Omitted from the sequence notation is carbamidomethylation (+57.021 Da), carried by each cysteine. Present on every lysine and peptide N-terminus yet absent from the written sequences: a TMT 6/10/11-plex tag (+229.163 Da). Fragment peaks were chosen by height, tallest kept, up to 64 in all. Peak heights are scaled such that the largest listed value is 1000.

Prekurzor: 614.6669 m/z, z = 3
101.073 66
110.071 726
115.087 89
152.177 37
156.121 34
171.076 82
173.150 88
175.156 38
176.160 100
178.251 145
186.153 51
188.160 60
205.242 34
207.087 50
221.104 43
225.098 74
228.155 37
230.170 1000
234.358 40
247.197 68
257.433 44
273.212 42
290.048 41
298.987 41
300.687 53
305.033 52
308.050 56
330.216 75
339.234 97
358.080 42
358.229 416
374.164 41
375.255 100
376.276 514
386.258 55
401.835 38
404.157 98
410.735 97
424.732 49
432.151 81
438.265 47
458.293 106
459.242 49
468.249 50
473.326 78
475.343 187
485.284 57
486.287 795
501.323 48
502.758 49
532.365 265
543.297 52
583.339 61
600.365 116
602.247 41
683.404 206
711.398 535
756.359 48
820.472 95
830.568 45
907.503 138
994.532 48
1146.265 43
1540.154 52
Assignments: [(376.276, "y1"), (475.343, "y2"), (532.365, "y3"), (820.472, "y6"), (410.735, "y6^2"), (907.503, "y7"), (994.532, "y8"), (358.229, "b1"), (486.287, "b2"), (583.339, "b3"), (711.398, "b4"), (424.732, "b5^2"), (468.249, "b6^2"), (459.242, "b6-H2O^2"), (502.758, "b7-H2O^2"), (458.293, "a2"), (683.404, "a4"), (207.087, "internal HS-H2O"), (225.098, "internal HS"), (110.071, "H immonium"), (230.170, "cleaved tag")]
Ranking:
1. QQPQHSSSSNGVK: 99%
Chemical formula: C71[13C]8H130N22[15N]2O26; Theoretical neutral mass: 1840.9797 Da; Mass error: -0.5 ppm; Share of listed intensity explained: 68%; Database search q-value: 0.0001; Observed mass: 1840.979 Da; Residues the ladder does not order: S8-N10

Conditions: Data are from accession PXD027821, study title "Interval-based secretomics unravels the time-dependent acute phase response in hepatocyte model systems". The sample derives from Homo sapiens. Experimental condition: material: secretome (cell culture supernatant). The proteins had been digested by trypsin. Instrument of acquisition: Q Exactive.